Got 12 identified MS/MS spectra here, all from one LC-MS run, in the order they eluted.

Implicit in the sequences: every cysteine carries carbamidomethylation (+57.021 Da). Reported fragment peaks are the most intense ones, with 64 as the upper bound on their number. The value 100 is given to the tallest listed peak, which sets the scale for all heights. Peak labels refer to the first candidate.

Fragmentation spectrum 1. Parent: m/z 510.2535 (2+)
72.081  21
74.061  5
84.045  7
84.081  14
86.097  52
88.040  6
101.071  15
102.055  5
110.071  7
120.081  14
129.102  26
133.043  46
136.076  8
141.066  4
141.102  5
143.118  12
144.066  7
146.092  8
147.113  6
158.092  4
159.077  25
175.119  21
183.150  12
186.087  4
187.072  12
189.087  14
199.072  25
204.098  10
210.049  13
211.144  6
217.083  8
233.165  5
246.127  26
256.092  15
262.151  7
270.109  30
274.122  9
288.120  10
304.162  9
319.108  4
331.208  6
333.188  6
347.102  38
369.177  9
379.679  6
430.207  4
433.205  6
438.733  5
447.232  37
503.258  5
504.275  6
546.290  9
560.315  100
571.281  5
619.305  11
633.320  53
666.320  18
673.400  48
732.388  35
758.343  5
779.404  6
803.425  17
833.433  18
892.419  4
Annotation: 175.119 = y1 +R; 262.151 = y2 +S; 333.188 = y3 +A; 447.232 = y4 +N; 560.315 = y5 +I; 673.400 = y6 +I; 833.433 = y7 +C; 187.072 = b2 +DA; 347.102 = b3 +C; 158.092 = y1-NH3; 430.207 = y4-NH3; 88.040 = a1; 159.077 = a2; 319.108 = a3; 86.097 = imm L/I; 133.043 = imm C(cam)
Proposed peptides:
1. DACIINASR | 99%

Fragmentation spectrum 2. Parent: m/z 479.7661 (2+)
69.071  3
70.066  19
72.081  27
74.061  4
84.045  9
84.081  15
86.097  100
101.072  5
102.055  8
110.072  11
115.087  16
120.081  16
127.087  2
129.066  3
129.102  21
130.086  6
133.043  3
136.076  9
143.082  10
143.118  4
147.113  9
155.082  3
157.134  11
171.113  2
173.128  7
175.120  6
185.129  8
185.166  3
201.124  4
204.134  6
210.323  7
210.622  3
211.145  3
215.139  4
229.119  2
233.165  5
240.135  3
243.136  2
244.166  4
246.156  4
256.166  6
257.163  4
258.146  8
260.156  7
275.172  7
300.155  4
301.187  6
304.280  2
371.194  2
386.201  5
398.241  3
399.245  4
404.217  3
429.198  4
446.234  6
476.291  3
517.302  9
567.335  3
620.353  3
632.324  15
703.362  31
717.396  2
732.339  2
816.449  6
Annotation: 147.113 = y1 +K; 275.172 = y2 +Q; 404.217 = y3 +E; 517.302 = y4 +L; 632.324 = y5 +D; 703.362 = y6 +A; 816.449 = y7 +I; 143.082 = b2 +AA; 256.166 = b3 +I; 129.102 = y1-H2O; 130.086 = y1-NH3; 257.163 = y2-H2O; 258.146 = y2-NH3; 386.201 = y3-H2O; 115.087 = a2; 157.134 = int(AI-CO); 185.129 = int(AI); 201.124 = int(DL-CO); 215.139 = int(LE-CO); 229.119 = int(DL); 243.136 = int(LE); 300.155 = int(IAD); 371.194 = int(LEQ); 429.198 = int(ADLE); 84.045 = imm E-H2O; 84.081 = imm K-NH3; 86.097 = imm L/I; 101.072 = imm Q; 102.055 = imm E
Proposed peptides:
1. AAIADLEQK | 99%

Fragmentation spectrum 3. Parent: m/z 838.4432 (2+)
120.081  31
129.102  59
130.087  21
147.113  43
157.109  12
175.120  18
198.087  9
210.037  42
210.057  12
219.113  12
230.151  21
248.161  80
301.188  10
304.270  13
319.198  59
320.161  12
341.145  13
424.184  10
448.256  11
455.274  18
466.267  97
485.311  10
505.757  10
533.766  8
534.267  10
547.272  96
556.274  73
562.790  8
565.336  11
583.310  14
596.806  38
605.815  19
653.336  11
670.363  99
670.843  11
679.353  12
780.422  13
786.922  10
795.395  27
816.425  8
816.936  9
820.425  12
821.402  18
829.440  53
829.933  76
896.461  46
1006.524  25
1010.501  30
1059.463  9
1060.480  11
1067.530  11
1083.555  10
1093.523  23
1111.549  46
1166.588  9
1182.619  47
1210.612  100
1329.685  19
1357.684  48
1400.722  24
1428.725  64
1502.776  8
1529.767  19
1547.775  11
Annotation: 147.113 = y1 +K; 248.161 = y2 +T; 319.198 = y3 +A; 466.267 = y4 +F; 565.336 = y5 +V; 780.422 = y7 +NT; 1006.524 = y9 +PE; 455.274 = b4; 670.363 = b6 +TN; 896.461 = b8 +PE; 1010.501 = b9 +N; 505.757 = b9^2; 1111.549 = b10 +T; 556.274 = b10^2; 1210.612 = b11 +V; 605.815 = b11^2; 1357.684 = b12 +F; 679.353 = b12^2; 1428.725 = b13 +A; 1529.767 = b14 +T; 129.102 = y1-H2O; 130.087 = y1-NH3; 230.151 = y2-H2O; 301.188 = y3-H2O; 448.256 = y4-H2O; 653.336 = b6-NH3; 547.272 = b10-H2O^2; 596.806 = b11-H2O^2; 670.843 = b12-NH3^2; 1083.555 = a10; 1182.619 = a11; 1329.685 = a12; 1400.722 = a13; 829.440 = precursor-H2O^2; 829.933 = precursor-NH3^2; 219.113 = int(FA); 320.161 = int(FAT); 341.145 = int(NPE); 120.081 = imm F
Proposed peptides:
1. RQAVTNPENTVFATK | 99%

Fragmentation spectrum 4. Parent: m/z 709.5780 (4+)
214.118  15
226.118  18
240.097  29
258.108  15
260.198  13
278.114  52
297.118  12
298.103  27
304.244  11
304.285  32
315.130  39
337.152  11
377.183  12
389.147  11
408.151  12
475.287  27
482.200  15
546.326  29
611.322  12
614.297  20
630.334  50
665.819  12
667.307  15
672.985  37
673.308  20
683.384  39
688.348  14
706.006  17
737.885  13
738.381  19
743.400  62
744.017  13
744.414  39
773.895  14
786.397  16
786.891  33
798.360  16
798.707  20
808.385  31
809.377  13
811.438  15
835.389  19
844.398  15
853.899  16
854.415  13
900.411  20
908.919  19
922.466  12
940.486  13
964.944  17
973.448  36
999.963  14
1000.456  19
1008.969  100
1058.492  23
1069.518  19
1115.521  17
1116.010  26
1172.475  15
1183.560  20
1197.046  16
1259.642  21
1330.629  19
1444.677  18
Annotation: 260.198 = y2 +LK; 475.287 = y4 +SQ; 546.326 = y5 +A; 683.384 = y6 +H; 811.438 = y7 +Q; 940.486 = y8 +E; 1069.518 = y9 +E; 1183.560 = y10 +N; 1330.629 = y11 +F; 665.819 = y11^2; 1444.677 = y12 +N; 786.891 = y13^2 +K; 844.398 = y14^2 +D; 908.919 = y15^2 +E; 973.448 = y16^2 +E; 1008.969 = y17^2 +A; 672.985 = y17^3; 1058.492 = y18^2 +V; 706.006 = y18^3; 1115.521 = y19^2 +N; 744.017 = y19^3; 1197.046 = y20^2 +Y; 798.360 = y20^3; 315.130 = b3 +ANE; 922.466 = y8-H2O; 835.389 = y14-H2O^2; 900.411 = y15-NH3^2; 964.944 = y16-NH3^2; 999.963 = y17-H2O^2; 1000.456 = y17-NH3^2; 297.118 = b3-H2O; 298.103 = b3-NH3; 1172.475 = b20-NH3^2; 214.118 = int(NV); 240.097 = int(EQ-H2O); 258.108 = int(EQ); 278.114 = int(YN); 377.183 = int(YNV)
Proposed peptides:
1. ANEQYNVAEEDKNFNEEQHASQLK | 99%

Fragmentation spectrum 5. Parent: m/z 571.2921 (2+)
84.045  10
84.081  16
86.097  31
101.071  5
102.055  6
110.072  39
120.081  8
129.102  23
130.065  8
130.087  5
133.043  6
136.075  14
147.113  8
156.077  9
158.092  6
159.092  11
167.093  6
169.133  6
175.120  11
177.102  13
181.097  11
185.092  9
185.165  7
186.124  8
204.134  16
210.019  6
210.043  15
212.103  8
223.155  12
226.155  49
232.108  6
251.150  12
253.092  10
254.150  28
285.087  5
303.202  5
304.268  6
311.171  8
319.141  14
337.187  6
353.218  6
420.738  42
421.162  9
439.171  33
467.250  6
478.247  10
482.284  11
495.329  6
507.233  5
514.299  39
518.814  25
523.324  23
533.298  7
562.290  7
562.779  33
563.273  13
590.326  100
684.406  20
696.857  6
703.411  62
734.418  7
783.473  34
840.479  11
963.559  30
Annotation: 175.120 = y1 +R; 533.298 = y5; 590.326 = y6 +G; 703.411 = y7 +L; 840.479 = y8 +H; 420.738 = y8^2; 478.247 = y9^2 +D; 439.171 = b3 +WDH; 158.092 = y1-NH3; 421.162 = b3-H2O; 562.290 = precursor-H2O^2; 562.779 = precursor-NH3^2; 223.155 = int(HL-CO); 251.150 = int(HL); 253.092 = int(DH); 86.097 = imm L/I; 110.072 = imm H; 159.092 = imm W
Proposed peptides:
1. WDHLGSITGR | 99%

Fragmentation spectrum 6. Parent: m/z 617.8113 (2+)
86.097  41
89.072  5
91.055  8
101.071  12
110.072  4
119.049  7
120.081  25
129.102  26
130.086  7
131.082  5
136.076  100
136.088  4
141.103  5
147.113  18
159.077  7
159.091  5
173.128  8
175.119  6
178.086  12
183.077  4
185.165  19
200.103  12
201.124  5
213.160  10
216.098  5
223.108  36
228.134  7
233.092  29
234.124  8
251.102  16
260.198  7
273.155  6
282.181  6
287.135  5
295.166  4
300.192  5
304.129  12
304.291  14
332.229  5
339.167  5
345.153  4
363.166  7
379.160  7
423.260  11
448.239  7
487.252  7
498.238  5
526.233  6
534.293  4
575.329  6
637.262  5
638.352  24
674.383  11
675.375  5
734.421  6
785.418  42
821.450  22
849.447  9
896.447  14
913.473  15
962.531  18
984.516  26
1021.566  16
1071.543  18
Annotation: 147.113 = y1 +K; 260.198 = y2 +I; 423.260 = y3 +Y; 638.352 = y5 +SQ; 785.418 = y6 +F; 913.473 = y7 +Q; 984.516 = y8 +A; 1071.543 = y9 +S; 251.102 = b2 +YS; 129.102 = y1-H2O; 130.086 = y1-NH3; 534.293 = y4-NH3; 896.447 = y7-NH3; 448.239 = y7-H2O^2; 233.092 = b2-H2O; 304.129 = b3-H2O; 223.108 = a2; 131.082 = int(SA-CO); 159.077 = int(SA); 200.103 = int(AQ); 216.098 = int(SQ); 287.135 = int(SAQ); 345.153 = int(QFS-H2O); 363.166 = int(QFS); 379.160 = int(SQY); 526.233 = int(FSQY); 86.097 = imm L/I; 101.071 = imm Q; 120.081 = imm F; 136.076 = imm Y
Proposed peptides:
1. YSAQFSQYIK | 99%
Probable second peptide in the scan: VLSIFGVADGKK, charge 2, m/z 617.37; its peaks: 213.160 = b2; 300.192 = b3; 332.229 = y3; 674.383 = y7; 821.450 = y8; 1021.566 = y10

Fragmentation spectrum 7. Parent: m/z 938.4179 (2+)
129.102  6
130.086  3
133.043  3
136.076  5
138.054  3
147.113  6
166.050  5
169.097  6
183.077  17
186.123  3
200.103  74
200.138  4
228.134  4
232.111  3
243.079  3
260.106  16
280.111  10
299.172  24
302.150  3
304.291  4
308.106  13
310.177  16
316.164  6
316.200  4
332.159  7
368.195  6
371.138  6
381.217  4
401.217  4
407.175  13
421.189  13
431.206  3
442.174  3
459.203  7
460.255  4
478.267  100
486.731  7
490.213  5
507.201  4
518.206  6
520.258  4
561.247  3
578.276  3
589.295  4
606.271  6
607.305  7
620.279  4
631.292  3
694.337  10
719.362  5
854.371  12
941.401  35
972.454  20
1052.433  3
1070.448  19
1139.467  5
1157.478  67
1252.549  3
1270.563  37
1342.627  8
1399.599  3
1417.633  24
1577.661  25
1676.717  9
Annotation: 147.113 = y1 +K; 310.177 = y2 +Y; 381.217 = y3 +A; 478.267 = y4 +P; 607.305 = y5 +E; 694.337 = y6 +S; 854.371 = y7 +C; 941.401 = y8 +S; 1070.448 = y9 +E; 1157.478 = y10 +S; 1270.563 = y11 +L; 1417.633 = y12 +F; 1577.661 = y13 +C; 1676.717 = y14 +V; 200.103 = b2 +AQ; 299.172 = b3 +V; 459.203 = b4 +C; 606.271 = b5 +F; 719.362 = b6 +L; 129.102 = y1-H2O; 130.086 = y1-NH3; 460.255 = y4-H2O; 589.295 = y5-H2O; 1052.433 = y9-H2O; 1139.467 = y10-H2O; 1252.549 = y11-H2O; 183.077 = b2-NH3; 442.174 = b4-NH3; 431.206 = a4; 578.276 = a5; 169.097 = int(PA); 200.138 = int(QV-CO); 228.134 = int(QV); 232.111 = int(VC-CO); 260.106 = int(VC); 280.111 = int(CF-CO); 308.106 = int(CF); 332.159 = int(PAY); 407.175 = int(VCF); 421.189 = int(CFL); 520.258 = int(VCFL); 133.043 = imm C(cam); 136.076 = imm Y
Proposed peptides:
1. AQVCFLSESCSEPAYK | 99%

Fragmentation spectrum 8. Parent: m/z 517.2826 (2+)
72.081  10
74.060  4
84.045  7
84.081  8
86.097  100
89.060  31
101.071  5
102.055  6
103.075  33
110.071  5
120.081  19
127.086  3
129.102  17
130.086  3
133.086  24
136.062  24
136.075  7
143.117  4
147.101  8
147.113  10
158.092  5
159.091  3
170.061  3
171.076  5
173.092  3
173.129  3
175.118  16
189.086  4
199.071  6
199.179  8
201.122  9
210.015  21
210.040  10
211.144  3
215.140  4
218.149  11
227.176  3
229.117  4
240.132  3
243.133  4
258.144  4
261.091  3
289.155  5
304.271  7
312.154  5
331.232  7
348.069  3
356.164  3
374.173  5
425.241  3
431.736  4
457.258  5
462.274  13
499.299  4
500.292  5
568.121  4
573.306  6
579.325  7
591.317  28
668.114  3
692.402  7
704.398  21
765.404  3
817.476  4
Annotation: 147.113 = y1 +K; 218.149 = y2 +A; 331.232 = y3 +L; 462.274 = y4 +M; 591.317 = y5 +E; 704.398 = y6 +L; 817.476 = y7 +L; 129.102 = y1-H2O; 130.086 = y1-NH3; 201.122 = y2-NH3; 573.306 = y5-H2O; 199.071 = b2-H2O; 312.154 = b3-H2O; 425.241 = b4-H2O; 102.055 = a1; 189.086 = a2; 356.164 = int(LEM-H2O); 374.173 = int(LEM); 84.045 = imm E-H2O; 84.081 = imm K-NH3; 86.097 = imm L/I
Proposed peptides:
1. ESLLEMLAK | 99%

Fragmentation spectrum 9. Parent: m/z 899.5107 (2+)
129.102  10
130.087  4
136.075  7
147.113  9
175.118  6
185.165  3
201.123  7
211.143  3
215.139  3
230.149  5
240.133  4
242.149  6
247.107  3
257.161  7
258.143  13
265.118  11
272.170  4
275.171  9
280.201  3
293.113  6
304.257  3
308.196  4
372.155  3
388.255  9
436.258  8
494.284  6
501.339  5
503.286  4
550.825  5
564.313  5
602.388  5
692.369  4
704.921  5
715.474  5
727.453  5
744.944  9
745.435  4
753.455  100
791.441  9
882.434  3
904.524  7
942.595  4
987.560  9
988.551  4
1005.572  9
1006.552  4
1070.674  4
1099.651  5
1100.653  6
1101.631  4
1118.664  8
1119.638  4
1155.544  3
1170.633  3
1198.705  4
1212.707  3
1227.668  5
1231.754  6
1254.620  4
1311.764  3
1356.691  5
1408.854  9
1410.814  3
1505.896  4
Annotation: 147.113 = y1 +K; 275.171 = y2 +Q; 388.255 = y3 +L; 501.339 = y4 +L; 602.388 = y5 +T; 715.474 = y6 +L; 942.595 = y8 +QV; 1198.705 = y10 +QQ; 1408.854 = y12 +PL; 704.921 = y12^2; 1505.896 = y13 +P; 753.455 = y13^2; 293.113 = b2 +EY; 129.102 = y1-H2O; 130.087 = y1-NH3; 257.161 = y2-H2O; 258.143 = y2-NH3; 744.944 = y13-NH3^2; 372.155 = b3-H2O; 265.118 = a2; 211.143 = int(PL); 215.139 = int(LT); 242.149 = int(LQ); 308.196 = int(PPL); 436.258 = int(PPLQ); 564.313 = int(PPLQQ); 692.369 = int(PPLQQQ); 136.075 = imm Y
Proposed peptides:
1. EYPPLQQQVLTLLQK | 99%

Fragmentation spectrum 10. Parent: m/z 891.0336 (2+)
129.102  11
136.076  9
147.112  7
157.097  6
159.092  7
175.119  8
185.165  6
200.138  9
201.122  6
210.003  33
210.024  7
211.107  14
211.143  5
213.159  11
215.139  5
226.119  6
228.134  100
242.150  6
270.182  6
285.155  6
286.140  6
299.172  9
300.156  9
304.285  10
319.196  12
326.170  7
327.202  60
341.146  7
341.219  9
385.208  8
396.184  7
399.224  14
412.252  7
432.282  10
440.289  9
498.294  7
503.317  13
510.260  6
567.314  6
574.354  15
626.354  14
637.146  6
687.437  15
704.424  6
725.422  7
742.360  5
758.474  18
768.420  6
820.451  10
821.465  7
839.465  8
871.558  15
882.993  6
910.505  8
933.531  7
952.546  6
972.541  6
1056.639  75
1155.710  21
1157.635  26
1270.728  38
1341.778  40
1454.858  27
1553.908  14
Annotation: 147.112 = y1 +K; 319.196 = y3 +TA; 432.282 = y4 +L; 503.317 = y5 +A; 574.354 = y6 +A; 687.437 = y7 +L; 758.474 = y8 +A; 871.558 = y9 +L; 1056.639 = y11 +GQ; 1155.710 = y12 +V; 1270.728 = y13 +D; 1341.778 = y14 +A; 1454.858 = y15 +L; 1553.908 = y16 +V; 228.134 = b2 +VQ; 327.202 = b3 +V; 440.289 = b4 +L; 626.354 = b6 +AD; 725.422 = b7 +V; 910.505 = b9 +GQ; 129.102 = y1-H2O; 201.122 = y2-NH3; 211.107 = b2-NH3; 200.138 = a2; 157.097 = int(VG); 185.165 = int(VL-CO); 213.159 = int(VL); 215.139 = int(LT); 242.150 = int(QL); 285.155 = int(VGQ); 286.140 = int(ADV); 299.172 = int(GQL); 300.156 = int(LAD); 341.219 = int(QVL); 399.224 = int(VLAD); 412.252 = int(QVLA)
Proposed peptides:
1. VQVLADVGQLALAALTAK | 99%

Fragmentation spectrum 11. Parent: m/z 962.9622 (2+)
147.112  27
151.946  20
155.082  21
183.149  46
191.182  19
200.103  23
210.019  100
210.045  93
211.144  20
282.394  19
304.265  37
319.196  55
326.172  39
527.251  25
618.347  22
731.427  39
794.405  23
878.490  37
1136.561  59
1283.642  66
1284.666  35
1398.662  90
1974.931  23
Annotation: 147.112 = y1 +K; 319.196 = y3 +TA; 618.347 = y6 +DAI; 731.427 = y7 +L; 878.490 = y8 +F; 1136.561 = y10 +EE; 1283.642 = y11 +F; 1398.662 = y12 +D; 527.251 = b6; 155.082 = int(GP); 183.149 = int(PI-CO); 211.144 = int(PI)
Proposed peptides:
1. DSGGPIDFEEFLDAITAK | 90%

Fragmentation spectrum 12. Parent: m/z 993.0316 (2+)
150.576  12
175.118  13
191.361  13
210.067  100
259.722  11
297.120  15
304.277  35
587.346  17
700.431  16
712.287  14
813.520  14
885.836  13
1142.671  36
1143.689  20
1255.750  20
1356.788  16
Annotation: 175.118 = y1 +R; 587.346 = y5; 700.431 = y6 +L; 813.520 = y7 +I; 1142.671 = y10 +TDL; 1255.750 = y11 +L; 1356.788 = y12 +T; 297.120 = b3-H2O; 712.287 = b7-H2O
Proposed peptides:
1. EQGADQTLTDLILAILDR | 90%

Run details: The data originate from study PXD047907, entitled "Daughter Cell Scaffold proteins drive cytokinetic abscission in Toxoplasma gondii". The sample analysed here came from Toxoplasma gondii GT1. The sample: material: tachyzoites. Protein digestion was performed with trypsin. The experiment used Q Exactive as its mass spectrometer.